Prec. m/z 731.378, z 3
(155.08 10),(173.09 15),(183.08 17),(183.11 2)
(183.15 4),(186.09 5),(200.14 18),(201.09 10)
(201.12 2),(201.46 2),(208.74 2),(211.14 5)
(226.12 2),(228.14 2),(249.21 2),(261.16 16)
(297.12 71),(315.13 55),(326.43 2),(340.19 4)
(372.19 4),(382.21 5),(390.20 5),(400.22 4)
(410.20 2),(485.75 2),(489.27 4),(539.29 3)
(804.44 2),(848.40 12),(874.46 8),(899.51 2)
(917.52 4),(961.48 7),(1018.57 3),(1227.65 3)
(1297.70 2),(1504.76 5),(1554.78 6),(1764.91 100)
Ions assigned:
* 173.09 = a2
* 183.08 = b2-H2O
* 183.15 = int. LP-CO
* 186.09 = int. AN
* 200.14 = int. NL-CO
* 201.09 = b2
* 211.14 = int. LP
* 228.14 = int. NL
* 261.16 = y2
* 297.12 = b3-H2O
* 315.13 = b3
* 340.19 = int. PLE
* 372.19 = y3-H2O
* 390.20 = y3
* 410.20 = b4-H2O
* 489.27 = y4
* 848.40 = y7
* 961.48 = y8
* 1554.78 = y13
* 1764.91 = y15
Call: EANLPLEQAHKITEEVENK
Estimated confidence: secure
Not ruled out: none
Modified residues: none | Chemical formula: C94H154N26O34 | Calculated mass: 2191.1121 Da | Matched intensity: 85% | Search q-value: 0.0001

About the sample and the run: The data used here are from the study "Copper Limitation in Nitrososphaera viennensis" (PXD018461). Species sampled: Nitrososphaera viennensis EN76. Experimental condition: strain: EN76; material: cells; treatment: copper limitation (TETA chelator); time: 13 days; extract: TRIzol protein extract. Protease used: trypsin. Spectrometer: Q Exactive Plus. Peaks come from MaxQuant's processed lists, in which most multiply charged fragments are given as 1+.